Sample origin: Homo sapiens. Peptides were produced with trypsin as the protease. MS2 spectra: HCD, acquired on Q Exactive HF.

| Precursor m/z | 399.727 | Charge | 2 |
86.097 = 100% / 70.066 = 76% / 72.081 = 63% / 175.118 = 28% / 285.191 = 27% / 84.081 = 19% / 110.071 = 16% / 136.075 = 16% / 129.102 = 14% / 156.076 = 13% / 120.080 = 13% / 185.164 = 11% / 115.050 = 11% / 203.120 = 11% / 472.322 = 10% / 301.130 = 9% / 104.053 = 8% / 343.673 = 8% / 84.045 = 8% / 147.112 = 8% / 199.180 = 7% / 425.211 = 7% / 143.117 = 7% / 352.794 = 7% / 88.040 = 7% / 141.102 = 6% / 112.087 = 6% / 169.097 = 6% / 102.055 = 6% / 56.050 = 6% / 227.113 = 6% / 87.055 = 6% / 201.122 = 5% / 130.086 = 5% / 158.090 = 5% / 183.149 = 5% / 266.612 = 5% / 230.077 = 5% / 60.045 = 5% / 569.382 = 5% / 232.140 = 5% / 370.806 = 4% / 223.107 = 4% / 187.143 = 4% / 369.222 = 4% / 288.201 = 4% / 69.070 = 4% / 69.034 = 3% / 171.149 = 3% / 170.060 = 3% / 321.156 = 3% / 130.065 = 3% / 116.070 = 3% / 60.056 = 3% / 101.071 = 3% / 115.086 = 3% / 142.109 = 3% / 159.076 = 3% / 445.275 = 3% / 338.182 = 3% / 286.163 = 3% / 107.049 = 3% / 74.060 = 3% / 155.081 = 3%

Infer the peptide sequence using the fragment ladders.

Precursor: m/z 399.727; charge: 2+; neutral mass: 797.439 Da.

In the y series, reading runs from the C-terminus and begins at water plus a proton (19.018):
y1 175.118: +156.100 = R
y2 288.201: +113.083 = L/I
y4 472.322: +184.121 = a gap that could be A + L/I
Mass difference, last y ion to MH+: 326.12 = maybe Y + Y

Stepping through the b ions from the N-terminus, beginning from a proton (1.007):
b 115.050: +114.043 = maybe N, or G + G
b 230.077: +115.027 = D

Joining the ladders at b 230.077 and y 472.322: 97.05 = P

So far the sequence reads {114.043}DP{184.121}LR, with masses in place of the unread parts. Leu and Ile weigh the same, so both are written L.

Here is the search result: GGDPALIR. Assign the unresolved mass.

114.043 = GG (calculated 114.043)
184.121 = AL (calculated 184.121)
Total: 797.440 Da calculated, 797.439 Da from the precursor.

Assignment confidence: 95%
Assigned peaks:
  175.118 y1
  288.201 y2
  472.322 y4
  285.191 y5(2+)
  115.050 b2
  230.077 b3
  158.090 y1-17
  87.055 a2
  141.102 internal PA-28
  169.097 internal PA
  70.066 P immonium
  86.097 L/I immonium
  88.040 D immonium
  112.087 R-17 immonium